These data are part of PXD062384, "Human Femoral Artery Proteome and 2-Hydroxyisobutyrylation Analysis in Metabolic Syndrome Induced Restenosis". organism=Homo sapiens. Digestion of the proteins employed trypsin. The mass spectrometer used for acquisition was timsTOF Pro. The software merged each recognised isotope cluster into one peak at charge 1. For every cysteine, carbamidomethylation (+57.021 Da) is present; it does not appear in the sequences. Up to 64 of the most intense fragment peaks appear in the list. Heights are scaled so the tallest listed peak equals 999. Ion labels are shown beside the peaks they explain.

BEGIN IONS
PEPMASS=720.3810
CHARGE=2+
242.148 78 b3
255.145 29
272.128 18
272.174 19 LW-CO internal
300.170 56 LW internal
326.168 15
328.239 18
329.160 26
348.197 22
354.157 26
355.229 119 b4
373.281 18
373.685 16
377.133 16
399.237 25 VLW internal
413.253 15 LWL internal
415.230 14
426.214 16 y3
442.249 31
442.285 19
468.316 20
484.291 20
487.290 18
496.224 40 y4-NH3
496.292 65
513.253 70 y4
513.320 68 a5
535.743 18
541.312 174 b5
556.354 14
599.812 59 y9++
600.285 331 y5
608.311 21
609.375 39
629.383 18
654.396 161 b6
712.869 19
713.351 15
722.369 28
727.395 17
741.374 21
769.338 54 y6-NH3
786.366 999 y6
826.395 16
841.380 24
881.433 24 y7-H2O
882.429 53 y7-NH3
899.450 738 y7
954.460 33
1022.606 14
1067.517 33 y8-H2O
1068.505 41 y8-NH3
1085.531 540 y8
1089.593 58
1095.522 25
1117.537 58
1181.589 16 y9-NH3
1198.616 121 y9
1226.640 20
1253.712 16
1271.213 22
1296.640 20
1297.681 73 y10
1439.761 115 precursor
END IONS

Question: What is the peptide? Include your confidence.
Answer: AAVLWLWSSHNR [0.99]

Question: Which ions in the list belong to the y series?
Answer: y3, y4, y5, y6, y7, y8, y9 and y10.

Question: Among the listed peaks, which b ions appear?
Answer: b3, b4, b5 and b6.